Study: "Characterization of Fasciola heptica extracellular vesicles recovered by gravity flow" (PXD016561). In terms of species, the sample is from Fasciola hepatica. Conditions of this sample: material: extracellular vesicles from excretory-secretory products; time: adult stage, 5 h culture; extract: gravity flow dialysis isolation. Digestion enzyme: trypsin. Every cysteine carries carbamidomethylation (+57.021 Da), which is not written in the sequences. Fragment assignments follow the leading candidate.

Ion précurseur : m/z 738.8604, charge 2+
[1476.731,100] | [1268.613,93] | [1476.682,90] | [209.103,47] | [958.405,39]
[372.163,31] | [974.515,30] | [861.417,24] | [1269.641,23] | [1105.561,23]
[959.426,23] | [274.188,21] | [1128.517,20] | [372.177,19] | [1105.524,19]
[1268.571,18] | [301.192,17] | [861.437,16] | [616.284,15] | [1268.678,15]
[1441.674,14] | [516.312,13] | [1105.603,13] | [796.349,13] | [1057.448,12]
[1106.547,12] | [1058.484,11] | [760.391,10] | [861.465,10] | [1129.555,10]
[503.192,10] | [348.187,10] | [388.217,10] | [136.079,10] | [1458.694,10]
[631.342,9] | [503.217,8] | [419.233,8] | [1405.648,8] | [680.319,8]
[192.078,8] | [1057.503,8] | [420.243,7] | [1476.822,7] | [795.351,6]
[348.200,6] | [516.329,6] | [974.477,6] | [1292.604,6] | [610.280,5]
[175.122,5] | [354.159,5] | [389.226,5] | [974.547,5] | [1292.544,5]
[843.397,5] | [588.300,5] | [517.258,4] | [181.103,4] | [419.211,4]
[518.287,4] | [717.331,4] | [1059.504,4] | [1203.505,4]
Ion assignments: 175.122 is y(1) | 209.103 is b(2) | 274.188 is y(2) | 354.159 is b(3)-H2O | 372.163 is b(3) | 372.177 is y(6)-NH3²⁺ | 503.217 is b(4) | 516.312 is y(4) | 588.300 is a(5) | 616.284 is b(5) | 631.342 is y(5) | 717.331 is b(6) | 760.391 is y(6) | 861.437 is y(7) | 974.515 is y(8) | 1105.561 is y(9) | 1268.613 is y(10)
Call: AHYMLTEDLEVR
Match probability: 0.99
Modified residues: none
Chemical formula: C64H101N17O21S
Calculated mass: 1475.7079 Da
Protein's organism: Fasciola hepatica
Observed mass: 1475.706 Da
Residues whose order the peaks leave open: A1-H2, L9-E10